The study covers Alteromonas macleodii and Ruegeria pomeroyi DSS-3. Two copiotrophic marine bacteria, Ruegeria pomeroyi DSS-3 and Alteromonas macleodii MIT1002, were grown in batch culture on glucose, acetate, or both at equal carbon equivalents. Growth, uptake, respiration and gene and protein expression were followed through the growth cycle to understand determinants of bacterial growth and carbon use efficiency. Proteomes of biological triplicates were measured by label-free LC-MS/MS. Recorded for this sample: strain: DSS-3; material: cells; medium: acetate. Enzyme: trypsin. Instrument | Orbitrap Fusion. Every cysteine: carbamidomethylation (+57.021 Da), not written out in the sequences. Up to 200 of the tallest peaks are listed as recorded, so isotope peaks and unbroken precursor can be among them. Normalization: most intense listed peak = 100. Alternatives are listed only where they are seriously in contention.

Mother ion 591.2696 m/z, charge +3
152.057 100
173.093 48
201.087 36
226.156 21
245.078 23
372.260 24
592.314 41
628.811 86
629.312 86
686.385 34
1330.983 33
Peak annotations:
- y3 +PKK, 372.260
- y6 +GEQ, 686.385
- y12 2+, 628.811
- b2 +AE, 201.087
- a2, 173.093
- internal-PK, 226.156
- internal-ED, 245.078
- y12 2+ 13C, 629.312
Leading candidate: AEEDAPASDEAGEQPKK, 90%
PTMs: none
Theoretical neutral mass: 1770.7908 Da
Precursor error: -2.2 ppm
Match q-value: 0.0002
From protein: DUF4167 domain-containing protein (SPO2459, Q5LQM9)
Taxon: Ruegeria pomeroyi
Stretches of unproven order: A1-E2, E3-A5, P6-A11, G12-Q14, P15-K17